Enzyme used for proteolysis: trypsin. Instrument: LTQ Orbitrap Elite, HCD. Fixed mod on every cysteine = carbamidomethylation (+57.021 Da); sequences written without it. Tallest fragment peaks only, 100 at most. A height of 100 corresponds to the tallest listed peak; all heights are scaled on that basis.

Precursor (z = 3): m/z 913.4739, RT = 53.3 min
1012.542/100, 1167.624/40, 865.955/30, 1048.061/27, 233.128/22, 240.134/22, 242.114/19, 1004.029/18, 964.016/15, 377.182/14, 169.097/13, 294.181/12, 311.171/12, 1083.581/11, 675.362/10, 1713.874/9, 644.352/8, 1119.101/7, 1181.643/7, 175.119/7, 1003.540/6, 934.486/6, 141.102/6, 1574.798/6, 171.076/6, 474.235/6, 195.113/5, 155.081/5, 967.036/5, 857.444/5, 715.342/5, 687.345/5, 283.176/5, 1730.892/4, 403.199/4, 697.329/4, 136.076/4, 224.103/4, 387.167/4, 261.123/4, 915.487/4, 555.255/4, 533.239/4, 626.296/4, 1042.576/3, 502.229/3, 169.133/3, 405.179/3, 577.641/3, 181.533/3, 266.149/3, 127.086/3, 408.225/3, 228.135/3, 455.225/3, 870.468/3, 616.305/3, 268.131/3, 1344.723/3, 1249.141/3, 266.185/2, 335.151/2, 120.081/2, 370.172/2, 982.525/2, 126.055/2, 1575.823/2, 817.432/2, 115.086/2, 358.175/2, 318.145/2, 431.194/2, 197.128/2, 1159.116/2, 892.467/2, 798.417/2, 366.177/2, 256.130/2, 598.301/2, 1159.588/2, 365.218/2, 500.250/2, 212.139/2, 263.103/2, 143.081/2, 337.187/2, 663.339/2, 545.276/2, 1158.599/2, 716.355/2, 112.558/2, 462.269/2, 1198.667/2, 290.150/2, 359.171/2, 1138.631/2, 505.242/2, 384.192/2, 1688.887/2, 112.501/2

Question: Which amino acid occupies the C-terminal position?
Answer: Arginine (R).

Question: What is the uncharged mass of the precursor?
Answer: 2737.400 Da, from (m/z − 1.00728) × 3.

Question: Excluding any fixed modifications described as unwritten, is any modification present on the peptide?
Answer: No modifications to list.

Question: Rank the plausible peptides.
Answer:
1. SGPYPAAAPPVPASNYPTISRPLVCR [0.99]

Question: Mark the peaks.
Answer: 175.119 y1 +R, 335.151 y2 +C, 644.352 y5 +PLV, 1198.667 y10, 817.432 y14++, 1730.892 y15 +P, 865.955 y15++, 915.487 y16++ +V, 964.016 y17++ +P, 1012.542 y18++ +P, 1048.061 y19++ +A, 1083.581 y20++ +A, 1119.101 y21++ +A, 1167.624 y22++ +P, 1249.141 y23++ +Y, 242.114 b3 +SGP, 405.179 b4 +Y, 502.229 b5 +P, 715.342 b8 +AAA, 870.468 y7-NH3, 1181.643 y10-NH3, 1344.723 y11-NH3, 1713.874 y15-NH3, 857.444 y15-NH3++, 1003.540 y18-H2O++, 1004.029 y18-NH3++, 1159.116 y22-NH3++, 224.103 b3-H2O, 387.167 b4-H2O, 555.255 b6-H2O, 626.296 b7-H2O, 697.329 b8-H2O, 1158.599 b13-H2O, 377.182 a4, 474.235 a5, 687.345 a8, 115.086 internal AA-CO, 127.086 internal GP-CO, 141.102 internal PA-CO, 143.081 internal AA, 155.081 internal GP, 169.097 internal PA, 169.133 internal PV-CO, 195.113 internal PP, 197.128 internal PV, 233.128 internal PY-CO, 240.134 internal PAA, 256.130 internal PAS, 261.123 internal PY, 266.149 internal APP, 294.181 internal PPV, 311.171 internal PAAA, 318.145 internal GPY, 337.187 internal AAPP, 358.175 internal PYP, 365.218 internal APPV, 370.172 internal PASN, 403.199 internal YPAA, 408.225 internal PAAAP, 462.269 internal PPVPA, 500.250 internal PYPAA, 533.239 internal PASNY, 136.076 immonium Y

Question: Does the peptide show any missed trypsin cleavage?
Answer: Missed sites: 0.